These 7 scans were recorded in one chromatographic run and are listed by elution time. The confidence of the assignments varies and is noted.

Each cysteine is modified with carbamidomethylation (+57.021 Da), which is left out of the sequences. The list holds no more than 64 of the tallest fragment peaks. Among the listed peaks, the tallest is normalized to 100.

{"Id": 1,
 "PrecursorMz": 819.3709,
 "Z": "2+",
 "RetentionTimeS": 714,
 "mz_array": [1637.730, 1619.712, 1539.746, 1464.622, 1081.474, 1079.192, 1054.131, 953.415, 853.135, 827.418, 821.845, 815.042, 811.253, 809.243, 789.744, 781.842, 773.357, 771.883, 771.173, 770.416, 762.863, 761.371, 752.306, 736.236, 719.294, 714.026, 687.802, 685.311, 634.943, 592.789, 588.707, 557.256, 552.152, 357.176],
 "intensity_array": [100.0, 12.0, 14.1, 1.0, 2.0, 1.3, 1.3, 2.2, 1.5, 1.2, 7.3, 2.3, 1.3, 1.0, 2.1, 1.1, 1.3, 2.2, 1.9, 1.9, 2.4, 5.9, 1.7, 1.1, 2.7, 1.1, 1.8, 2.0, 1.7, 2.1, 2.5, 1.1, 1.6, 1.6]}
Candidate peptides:
- EVQAEQPSSSS[+79.9663]PRR	tentative
- EVQAEQPSSS[+79.9663]SPRR	speculative
- EVQAEQPSS[+79.9663]SSPRR	speculative
Explained peaks (top candidate): 357.176 is b3; 557.256 is b5; 685.311 is b6; 752.306 is y6-NH3; 953.415 is y8; 1081.474 is y9; 1637.730 is p

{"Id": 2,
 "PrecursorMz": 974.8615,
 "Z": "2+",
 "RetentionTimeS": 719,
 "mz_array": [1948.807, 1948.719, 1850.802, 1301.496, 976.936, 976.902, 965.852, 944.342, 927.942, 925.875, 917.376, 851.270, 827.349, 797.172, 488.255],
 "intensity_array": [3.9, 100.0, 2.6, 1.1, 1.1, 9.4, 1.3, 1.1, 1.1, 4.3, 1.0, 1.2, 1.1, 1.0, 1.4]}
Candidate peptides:
- HKSES[+79.9663]PCES[+79.9663]PYPNEK	speculative
- HKSESPCES[+79.9663]PY[+79.9663]PNEK	speculative
- HKSES[+79.9663]PCESPY[+79.9663]PNEK	speculative
- HKS[+79.9663]ESPCES[+79.9663]PYPNEK	speculative
Explained peaks (top candidate): 925.875 is p-H3PO4^2+; 965.852 is p-H2O^2+; 1948.719 is p

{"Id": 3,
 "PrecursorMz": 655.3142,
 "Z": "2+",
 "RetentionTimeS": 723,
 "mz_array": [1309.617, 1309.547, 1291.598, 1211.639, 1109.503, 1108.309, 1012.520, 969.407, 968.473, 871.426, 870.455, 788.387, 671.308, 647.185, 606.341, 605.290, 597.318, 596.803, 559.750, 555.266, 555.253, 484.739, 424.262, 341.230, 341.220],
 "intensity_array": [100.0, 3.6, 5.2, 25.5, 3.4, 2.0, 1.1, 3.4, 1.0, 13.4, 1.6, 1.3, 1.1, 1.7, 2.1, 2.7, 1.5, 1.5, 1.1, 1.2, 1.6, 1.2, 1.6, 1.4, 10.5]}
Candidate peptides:
- TVNSTRET[+79.9663]PPK	good
Monoisotopic mass: 1308.6075 Da; Error: +4.8 ppm; Intensity explained: 71%; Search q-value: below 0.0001
Explained peaks: 341.220 is y3; 424.262 is y4-H3PO4; 555.253 is y9^2+; 788.387 is b7; 871.426 is b8-H3PO4; 969.407 is b8; 1109.503 is y9; 1309.617 is p

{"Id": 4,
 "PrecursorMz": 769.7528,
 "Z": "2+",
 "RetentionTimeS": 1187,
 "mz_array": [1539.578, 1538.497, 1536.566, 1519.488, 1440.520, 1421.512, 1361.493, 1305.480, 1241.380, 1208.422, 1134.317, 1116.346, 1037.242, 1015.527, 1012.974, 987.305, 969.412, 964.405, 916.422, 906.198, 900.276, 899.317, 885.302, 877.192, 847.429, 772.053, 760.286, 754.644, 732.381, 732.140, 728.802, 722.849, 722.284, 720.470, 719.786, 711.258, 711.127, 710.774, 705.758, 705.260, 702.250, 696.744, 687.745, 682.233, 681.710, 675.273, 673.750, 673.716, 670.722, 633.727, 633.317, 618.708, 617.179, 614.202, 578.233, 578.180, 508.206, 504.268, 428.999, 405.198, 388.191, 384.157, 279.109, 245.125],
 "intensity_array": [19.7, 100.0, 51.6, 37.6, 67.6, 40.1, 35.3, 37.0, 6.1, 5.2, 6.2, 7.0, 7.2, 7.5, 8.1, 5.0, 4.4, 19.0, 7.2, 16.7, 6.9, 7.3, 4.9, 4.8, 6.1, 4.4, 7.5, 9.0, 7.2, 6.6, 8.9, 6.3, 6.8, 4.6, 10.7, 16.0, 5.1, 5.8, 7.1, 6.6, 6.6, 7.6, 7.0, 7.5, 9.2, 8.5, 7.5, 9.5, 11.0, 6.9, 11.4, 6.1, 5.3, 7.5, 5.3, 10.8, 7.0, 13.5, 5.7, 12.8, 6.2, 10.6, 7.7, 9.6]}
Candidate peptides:
- GSCDS[+79.9663]LCNCEEK	tentative
Explained peaks: 405.198 is y3; 1134.317 is b9; 1538.497 is p

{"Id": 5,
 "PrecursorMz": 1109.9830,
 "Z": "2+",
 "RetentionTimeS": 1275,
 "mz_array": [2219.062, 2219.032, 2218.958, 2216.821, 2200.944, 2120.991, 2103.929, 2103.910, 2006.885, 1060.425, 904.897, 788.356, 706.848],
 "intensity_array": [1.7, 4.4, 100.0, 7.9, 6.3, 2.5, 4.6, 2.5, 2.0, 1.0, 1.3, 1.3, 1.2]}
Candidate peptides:
- DPAQPMS[+79.9663]PGEATQSGARPADR	tentative
Explained peaks: 706.848 is y14^2+; 2006.885 is y19; 2103.929 is y20; 2218.958 is p

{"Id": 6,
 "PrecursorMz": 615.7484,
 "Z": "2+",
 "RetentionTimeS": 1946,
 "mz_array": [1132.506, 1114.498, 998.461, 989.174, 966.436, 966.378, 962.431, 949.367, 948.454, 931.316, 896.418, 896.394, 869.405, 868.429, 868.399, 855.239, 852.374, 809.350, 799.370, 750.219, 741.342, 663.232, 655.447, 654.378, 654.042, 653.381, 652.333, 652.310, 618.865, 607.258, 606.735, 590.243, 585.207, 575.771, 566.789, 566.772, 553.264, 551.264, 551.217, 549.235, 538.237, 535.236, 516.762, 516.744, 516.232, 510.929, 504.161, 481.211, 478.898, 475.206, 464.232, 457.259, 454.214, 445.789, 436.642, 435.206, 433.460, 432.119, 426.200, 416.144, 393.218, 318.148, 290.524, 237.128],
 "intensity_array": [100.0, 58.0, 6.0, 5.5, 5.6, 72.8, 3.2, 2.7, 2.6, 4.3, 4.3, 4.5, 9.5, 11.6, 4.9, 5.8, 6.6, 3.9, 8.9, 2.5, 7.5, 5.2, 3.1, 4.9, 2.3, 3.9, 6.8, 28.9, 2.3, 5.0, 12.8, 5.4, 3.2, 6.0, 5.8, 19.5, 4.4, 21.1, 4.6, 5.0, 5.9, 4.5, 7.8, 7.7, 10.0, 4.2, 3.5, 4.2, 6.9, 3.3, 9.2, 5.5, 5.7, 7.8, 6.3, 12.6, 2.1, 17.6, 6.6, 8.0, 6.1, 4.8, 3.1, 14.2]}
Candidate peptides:
- TYS[+79.9663]FTSAMSR	firm
Monoisotopic mass: 1229.4788 Da; Error: +2.8 ppm; Intensity explained: 33%; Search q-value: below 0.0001
Explained peaks: 237.128 is a2; 318.148 is y6-NH3^2+; 432.119 is b3; 464.232 is y4; 481.211 is b4-H3PO4; 516.232 is y9-H3PO4^2+; 551.264 is y5; 606.735 is p-H2O^2+; 652.310 is y6; 799.370 is y7; 868.399 is y8-H3PO4; 949.367 is y8-NH3; 966.378 is y8

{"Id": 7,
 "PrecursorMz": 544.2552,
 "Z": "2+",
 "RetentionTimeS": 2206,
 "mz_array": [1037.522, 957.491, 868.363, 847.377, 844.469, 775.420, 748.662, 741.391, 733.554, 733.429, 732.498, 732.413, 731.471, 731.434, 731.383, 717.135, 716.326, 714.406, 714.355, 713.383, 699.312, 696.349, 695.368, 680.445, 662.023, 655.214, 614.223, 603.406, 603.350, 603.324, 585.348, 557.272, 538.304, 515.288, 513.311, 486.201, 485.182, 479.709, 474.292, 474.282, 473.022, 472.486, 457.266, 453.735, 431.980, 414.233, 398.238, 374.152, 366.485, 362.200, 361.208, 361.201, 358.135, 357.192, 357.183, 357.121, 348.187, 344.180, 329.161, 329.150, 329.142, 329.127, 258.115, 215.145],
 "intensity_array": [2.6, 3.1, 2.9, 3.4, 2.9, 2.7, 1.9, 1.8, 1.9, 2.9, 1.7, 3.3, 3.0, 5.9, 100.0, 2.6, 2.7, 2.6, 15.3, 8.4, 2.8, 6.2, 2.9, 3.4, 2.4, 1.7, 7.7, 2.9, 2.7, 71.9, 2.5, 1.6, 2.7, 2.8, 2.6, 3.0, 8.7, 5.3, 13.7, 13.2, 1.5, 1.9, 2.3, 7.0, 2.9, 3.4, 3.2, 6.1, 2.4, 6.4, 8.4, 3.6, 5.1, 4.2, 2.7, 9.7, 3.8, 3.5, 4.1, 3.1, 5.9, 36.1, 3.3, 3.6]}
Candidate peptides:
- Y[+79.9663]IQELWR	firm
Monoisotopic mass: 1086.4899 Da; Error: +5.4 ppm; Intensity explained: 59%; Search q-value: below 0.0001
Explained peaks: 329.127 is a2; 357.121 is b2; 357.192 is y5-H2O^2+; 361.201 is y2; 474.282 is y3; 485.182 is b3; 557.272 is internal QELW; 603.324 is y4; 614.223 is b4; 714.355 is y5-NH3; 731.383 is y5; 844.469 is y6

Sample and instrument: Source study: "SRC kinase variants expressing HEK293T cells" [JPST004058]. The sample was taken from Homo sapiens. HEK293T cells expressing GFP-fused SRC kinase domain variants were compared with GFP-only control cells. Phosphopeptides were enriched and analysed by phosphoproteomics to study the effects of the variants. Conditions of this sample: strain: HEK293T; material: cell lysate; extract: TiO2 phosphopeptide enrichment. enzyme=trypsin.